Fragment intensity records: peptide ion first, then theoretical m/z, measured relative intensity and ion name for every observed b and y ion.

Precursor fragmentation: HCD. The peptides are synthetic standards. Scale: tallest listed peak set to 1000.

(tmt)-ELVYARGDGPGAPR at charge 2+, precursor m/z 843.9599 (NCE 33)
(175.119, 50) (y(1))
(272.172, 70) (y(2))
(359.213, 80) (b(1))
(472.297, 60) (b(2))
(497.283, 40) (y(5))
(554.305, 1000) (y(6))
(567.311, 60) (b(8)++)
(571.365, 70) (b(3))
(608.315, 10) (y(12)++)
(664.857, 190) (y(13)++)
(669.331, 10) (y(7))
(672.859, 30) (b(11)++)
(708.378, 60) (b(12)++)
(726.353, 50) (y(8))
(734.429, 50) (b(4))
(756.904, 50) (b(13)++)
(805.466, 30) (b(5))
(961.567, 30) (b(6))
(1133.615, 520) (b(8))
(1190.637, 10) (b(9))
(1344.711, 10) (b(11))
(1415.748, 20) (b(12))
(1512.801, 20) (b(13))

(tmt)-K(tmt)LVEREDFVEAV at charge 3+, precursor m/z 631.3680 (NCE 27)
(118.086, 467) (y(1))
(189.123, 700) (y(2))
(294.218, 67) (b(1)++)
(318.166, 67) (y(3))
(350.760, 100) (b(2)++)
(400.294, 100) (b(3)++)
(464.815, 67) (b(4)++)
(607.387, 33) (b(6)++)
(664.901, 300) (b(7)++)
(738.435, 233) (b(8)++)
(787.969, 500) (b(9)++)
(852.490, 1000) (b(10)++)
(888.009, 433) (b(11)++)

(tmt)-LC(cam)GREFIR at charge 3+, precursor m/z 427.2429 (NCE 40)
(175.119, 1000) (y(1))
(288.203, 210) (y(2))
(343.254, 420) (b(1))
(358.707, 290) (b(4)++)
(360.711, 10) (y(5)++)
(389.222, 70) (y(6)++)
(423.229, 330) (b(5)++)
(435.271, 380) (y(3))
(469.237, 130) (y(7)++)
(496.763, 150) (b(6)++)
(503.285, 220) (b(2))
(560.306, 150) (b(3))
(564.314, 350) (y(4))
(716.407, 10) (b(4))
(845.450, 20) (b(5))
(937.467, 10) (y(7))
(992.518, 10) (b(6))

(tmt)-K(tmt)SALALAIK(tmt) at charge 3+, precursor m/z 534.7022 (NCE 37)
(294.218, 110) (b(1)++)
(337.734, 160) (b(2)++)
(373.252, 610) (b(3)++)
(376.276, 500) (y(1))
(429.305, 90) (y(6)++)
(429.794, 700) (b(4)++)
(465.313, 1000) (b(5)++)
(489.360, 320) (y(2))
(521.855, 490) (b(6)++)
(557.373, 370) (b(7)++)
(560.397, 360) (y(3))
(587.428, 20) (b(1))
(613.915, 50) (b(8)++)
(673.481, 140) (y(4))
(744.518, 110) (y(5))
(857.602, 40) (y(6))
(858.581, 50) (b(4))
(928.639, 20) (y(7))
(929.618, 50) (b(5))
(1015.671, 20) (y(8))
(1042.703, 30) (b(6))
(1113.740, 40) (b(7))
(1226.824, 10) (b(8))

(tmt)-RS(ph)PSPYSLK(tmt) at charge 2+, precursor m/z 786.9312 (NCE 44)
(370.231, 30) (y(4)++)
(376.276, 1000) (y(1))
(386.271, 610) (b(1))
(489.360, 310) (y(2))
(576.392, 400) (y(3))
(739.455, 100) (y(4))
(836.508, 460) (y(5))
(923.540, 100) (y(6))
(1020.593, 220) (y(7))

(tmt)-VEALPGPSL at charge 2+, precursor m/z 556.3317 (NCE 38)
(132.102, 30) (y(1))
(219.134, 80) (y(2))
(316.187, 350) (y(3))
(329.239, 100) (b(1))
(373.208, 130) (y(4))
(458.281, 320) (b(2))
(470.261, 320) (y(5))
(529.318, 1000) (b(3))
(642.402, 890) (b(4))
(739.455, 40) (b(5))
(796.477, 340) (b(6))

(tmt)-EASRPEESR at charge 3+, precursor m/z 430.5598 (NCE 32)
(175.119, 300) (y(1))
(262.151, 610) (y(2))
(309.148, 270) (y(5)++)
(337.195, 520) (b(4)++)
(359.213, 150) (b(1))
(391.194, 220) (y(3))
(450.243, 170) (b(6)++)
(466.233, 200) (y(8)++)
(514.764, 550) (b(7)++)
(517.282, 160) (b(3))
(520.236, 150) (y(4))
(558.280, 180) (b(8)++)
(617.289, 1000) (y(5))

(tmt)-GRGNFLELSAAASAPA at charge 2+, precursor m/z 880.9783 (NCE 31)
(187.108, 1000) (y(2))
(258.145, 560) (y(3))
(558.822, 30) (b(8)++)
(602.338, 100) (b(9)++)
(637.856, 350) (b(10)++)
(673.375, 550) (b(11)++)
(708.893, 600) (b(12)++)
(752.409, 760) (b(13)++)
(787.928, 390) (b(14)++)
(836.454, 100) (b(15)++)
(1274.705, 40) (b(10))
(1345.743, 60) (b(11))
(1416.780, 50) (b(12))
(1503.812, 110) (b(13))
(1574.849, 120) (b(14))

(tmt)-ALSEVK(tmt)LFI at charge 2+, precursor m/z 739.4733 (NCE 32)
(301.207, 420) (b(1))
(414.291, 310) (b(2))
(501.323, 80) (b(3))
(543.850, 660) (b(6)++)
(600.392, 1000) (b(7)++)
(630.366, 250) (b(4))
(673.926, 970) (b(8)++)
(729.434, 180) (b(5))
(749.512, 170) (y(4))
(848.581, 170) (y(5))
(977.623, 100) (y(6))
(1064.655, 220) (y(7))
(1177.739, 210) (y(8))

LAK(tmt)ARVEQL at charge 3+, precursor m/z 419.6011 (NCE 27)
(132.102, 190) (y(1))
(185.128, 140) (b(2))
(260.160, 20) (y(2))
(271.697, 90) (b(3)++)
(385.266, 150) (b(5)++)
(434.800, 50) (b(6)++)
(499.321, 760) (b(7)++)
(536.837, 160) (y(7)++)
(563.351, 1000) (b(8)++)
(572.356, 100) (y(8)++)
(715.410, 40) (y(6))

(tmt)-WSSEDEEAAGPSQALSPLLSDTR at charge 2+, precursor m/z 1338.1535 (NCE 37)
(175.119, 120) (y(1))
(276.167, 1000) (y(2))
(391.194, 30) (y(3))
(416.250, 260) (b(1))
(478.226, 60) (y(4))
(503.282, 130) (b(2))
(590.314, 60) (b(3))
(591.310, 60) (y(5))
(704.394, 10) (y(6))
(719.356, 80) (b(4))
(801.446, 160) (y(7))
(834.383, 300) (b(5))
(888.479, 90) (y(8))
(963.426, 90) (b(6))
(1001.563, 40) (y(9))
(1072.600, 40) (y(10))
(1092.468, 140) (b(7))
(1163.505, 120) (b(8))
(1200.658, 10) (y(11))
(1234.542, 90) (b(9))
(1291.564, 50) (b(10))
(1384.743, 40) (y(13))
(1441.765, 50) (y(14))
(1512.802, 30) (y(15))
(1583.839, 20) (y(16))

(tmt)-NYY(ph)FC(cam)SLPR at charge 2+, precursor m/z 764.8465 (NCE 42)
(175.119, 790) (y(1))
(272.172, 1000) (y(2))
(344.213, 780) (b(1))
(385.256, 240) (y(3))
(472.288, 200) (y(4))
(507.276, 720) (b(2))
(632.318, 150) (y(5))
(750.306, 600) (b(3))
(779.387, 140) (y(6))
(897.375, 230) (b(4))
(1022.417, 70) (y(7))
(1144.437, 70) (b(6))

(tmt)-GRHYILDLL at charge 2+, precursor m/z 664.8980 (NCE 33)
(245.186, 20) (y(2))
(372.211, 30) (b(4)++)
(428.753, 80) (b(5)++)
(443.293, 20) (b(2))
(485.295, 90) (b(6)++)
(542.809, 1000) (b(7)++)
(599.351, 180) (b(8)++)
(1084.610, 30) (b(7))

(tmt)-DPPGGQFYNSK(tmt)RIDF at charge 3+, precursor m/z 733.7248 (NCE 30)
(166.086, 10) (y(1))
(281.113, 10) (y(2))
(345.197, 1000) (b(1))
(442.250, 40) (b(2))
(497.798, 10) (y(6)++)
(554.819, 10) (y(7)++)
(596.324, 20) (b(4))
(636.351, 20) (y(8)++)
(653.346, 20) (b(5))
(709.885, 20) (y(9)++)
(781.404, 50) (b(6))
(802.425, 10) (y(11)++)
(825.438, 10) (b(11)++)
(830.936, 30) (y(12)++)
(879.462, 70) (y(13)++)
(927.989, 510) (y(14)++)
(928.473, 520) (b(7))